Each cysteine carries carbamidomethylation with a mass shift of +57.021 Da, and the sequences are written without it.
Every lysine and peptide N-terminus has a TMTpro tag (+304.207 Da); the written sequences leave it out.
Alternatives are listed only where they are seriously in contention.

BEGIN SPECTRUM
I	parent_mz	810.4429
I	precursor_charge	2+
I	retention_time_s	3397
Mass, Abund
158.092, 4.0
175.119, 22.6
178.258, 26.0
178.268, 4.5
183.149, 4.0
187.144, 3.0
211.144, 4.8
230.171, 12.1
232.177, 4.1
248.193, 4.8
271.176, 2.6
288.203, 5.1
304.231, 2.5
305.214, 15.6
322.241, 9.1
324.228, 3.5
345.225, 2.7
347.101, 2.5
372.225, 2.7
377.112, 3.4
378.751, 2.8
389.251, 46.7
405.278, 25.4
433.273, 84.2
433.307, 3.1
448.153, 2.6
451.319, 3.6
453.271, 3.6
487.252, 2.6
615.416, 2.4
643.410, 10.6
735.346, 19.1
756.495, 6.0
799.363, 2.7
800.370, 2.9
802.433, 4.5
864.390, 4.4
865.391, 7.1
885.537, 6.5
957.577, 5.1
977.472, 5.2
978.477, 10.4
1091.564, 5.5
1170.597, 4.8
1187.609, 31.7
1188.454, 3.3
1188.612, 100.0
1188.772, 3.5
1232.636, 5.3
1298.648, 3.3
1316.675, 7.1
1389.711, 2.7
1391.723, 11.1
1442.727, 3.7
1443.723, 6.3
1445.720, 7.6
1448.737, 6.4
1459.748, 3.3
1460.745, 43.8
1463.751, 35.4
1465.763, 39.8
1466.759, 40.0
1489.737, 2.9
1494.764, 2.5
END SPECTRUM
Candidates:
* QPLLEACDTLR (0.99)
Modified residues: only the fixed ones; Elemental formula: C63[13C]7H119N17[15N]2O22S; Calculated monoisotopic mass: 1618.8673 Da; Intensity explained: 41%; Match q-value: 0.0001; Protein: Probable cysteine--tRNA ligase, mitochondrial (Cars2, Q8BYM8)
What each peak is: [(158.09, "y1-NH3"), (175.12, "y1"), (271.18, "y2-NH3"), (288.20, "y2"), (305.21, "tag ion"), (324.23, "int PLL"), (347.10, "int ACD"), (372.23, "y3-NH3"), (377.11, "int CDT"), (389.25, "y3"), (405.28, "a1"), (433.27, "b1"), (448.15, "int ACDT"), (453.27, "int PLLE"), (487.25, "y4-NH3"), (615.42, "a3"), (643.41, "b3"), (735.35, "y6"), (756.50, "b4"), (864.39, "y7"), (885.54, "b5"), (977.47, "y8"), (1187.61, "y10")]

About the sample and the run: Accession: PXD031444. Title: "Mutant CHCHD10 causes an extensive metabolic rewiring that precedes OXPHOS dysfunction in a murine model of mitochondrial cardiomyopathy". In terms of species, the sample is from Mus musculus. Sample details: material: heart. Proteolysis was carried out with trypsin. The peptide ions were fragmented by HCD; the mass spectrometer was Orbitrap Fusion Lumos.